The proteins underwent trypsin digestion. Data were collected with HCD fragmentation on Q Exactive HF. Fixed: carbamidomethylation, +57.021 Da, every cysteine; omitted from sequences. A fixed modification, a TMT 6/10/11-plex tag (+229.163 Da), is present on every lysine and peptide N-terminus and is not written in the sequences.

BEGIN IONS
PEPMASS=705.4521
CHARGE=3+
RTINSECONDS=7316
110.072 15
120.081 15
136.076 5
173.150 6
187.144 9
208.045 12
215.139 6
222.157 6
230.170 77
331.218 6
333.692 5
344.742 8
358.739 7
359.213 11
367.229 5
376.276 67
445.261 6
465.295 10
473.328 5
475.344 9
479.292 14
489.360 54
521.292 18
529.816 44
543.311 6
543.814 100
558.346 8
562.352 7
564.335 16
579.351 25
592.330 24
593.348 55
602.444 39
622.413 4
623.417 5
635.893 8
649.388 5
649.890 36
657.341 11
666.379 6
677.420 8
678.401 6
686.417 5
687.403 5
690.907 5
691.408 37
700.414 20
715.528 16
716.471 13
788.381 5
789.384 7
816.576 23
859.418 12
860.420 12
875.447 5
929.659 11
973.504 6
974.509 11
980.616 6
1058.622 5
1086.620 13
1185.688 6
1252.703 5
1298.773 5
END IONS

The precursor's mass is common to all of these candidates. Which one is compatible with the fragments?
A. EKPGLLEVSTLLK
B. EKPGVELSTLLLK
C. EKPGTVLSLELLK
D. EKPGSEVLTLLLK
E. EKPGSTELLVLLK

D - EKPGSEVLTLLLK. Ion matches (b and y): 6 for A, 11 for B, 7 for C, 17 for D and 9 for E.

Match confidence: near certain
Assigned peaks:
187.144 internal LT-CO
215.139 internal LT
230.170 cleaved tag
331.218 a1
358.739 b2²⁺
359.213 b1
376.276 y1
479.292 b5²⁺
489.360 y2
543.814 b6²⁺
593.348 b7²⁺
602.444 y3
649.890 b8²⁺
691.408 b9-H2O²⁺
700.414 b9²⁺
715.528 y4
716.471 b2
816.576 y5
929.659 y6
1058.622 a6
1086.620 b6
1185.688 b7
1298.773 b8
Looks chimeric with: SQPDMAIMAVNTFVK (3+), giving b2 445.261, y2 475.344, y3 622.413, b4 657.341, b5 788.381, b6 859.418